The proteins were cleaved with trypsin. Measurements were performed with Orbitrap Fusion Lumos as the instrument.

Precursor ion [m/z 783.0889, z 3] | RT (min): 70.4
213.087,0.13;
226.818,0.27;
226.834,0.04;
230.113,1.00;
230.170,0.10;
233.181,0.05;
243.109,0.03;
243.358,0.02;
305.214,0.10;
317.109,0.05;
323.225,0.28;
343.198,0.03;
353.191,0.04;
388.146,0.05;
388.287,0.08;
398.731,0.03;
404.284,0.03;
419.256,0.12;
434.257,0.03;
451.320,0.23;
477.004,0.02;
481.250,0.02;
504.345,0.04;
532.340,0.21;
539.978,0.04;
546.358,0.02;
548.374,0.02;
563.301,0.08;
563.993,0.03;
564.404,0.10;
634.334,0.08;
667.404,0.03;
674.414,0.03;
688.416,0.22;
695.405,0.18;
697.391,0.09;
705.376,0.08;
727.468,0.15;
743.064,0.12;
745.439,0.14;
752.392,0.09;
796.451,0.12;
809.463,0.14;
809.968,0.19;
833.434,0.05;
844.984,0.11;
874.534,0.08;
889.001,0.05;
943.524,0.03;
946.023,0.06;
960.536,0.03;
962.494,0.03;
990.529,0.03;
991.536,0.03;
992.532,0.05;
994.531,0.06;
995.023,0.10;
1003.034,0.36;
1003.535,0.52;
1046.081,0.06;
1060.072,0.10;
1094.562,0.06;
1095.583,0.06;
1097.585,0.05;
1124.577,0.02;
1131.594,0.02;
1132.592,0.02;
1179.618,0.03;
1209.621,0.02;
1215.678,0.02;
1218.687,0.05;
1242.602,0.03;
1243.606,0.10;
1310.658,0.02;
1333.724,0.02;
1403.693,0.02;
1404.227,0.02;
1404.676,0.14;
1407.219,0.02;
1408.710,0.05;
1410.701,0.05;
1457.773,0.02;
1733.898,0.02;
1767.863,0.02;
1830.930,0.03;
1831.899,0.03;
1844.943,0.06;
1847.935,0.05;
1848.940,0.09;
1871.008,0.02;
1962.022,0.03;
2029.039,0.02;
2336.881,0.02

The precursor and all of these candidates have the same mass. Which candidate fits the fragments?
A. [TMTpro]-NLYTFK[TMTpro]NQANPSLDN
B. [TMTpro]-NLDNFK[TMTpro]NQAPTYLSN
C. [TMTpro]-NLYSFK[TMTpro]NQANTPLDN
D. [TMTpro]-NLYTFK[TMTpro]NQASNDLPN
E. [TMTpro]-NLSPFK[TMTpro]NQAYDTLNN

D ([TMTpro]-NLYTFK[TMTpro]NQASNDLPN). b and y ions with a match: 9 for A, 2 for B, 3 for C, 12 for D and 3 for E.

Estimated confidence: 99%
Fragment ions:
230.11,y2
1003.54,b12++ 13C
1003.03,b12++
688.42,b6++
532.34,b2
809.97,b8++ 13C
695.41,b3
809.46,b8++
745.44,b7++
213.09,y2-NH3
419.26,b1
796.45,b4
844.98,b9++
305.21,whole tag
388.15,int ASND
317.11,int SND
504.35,a2
943.52,b5
667.40,a3
343.20,y3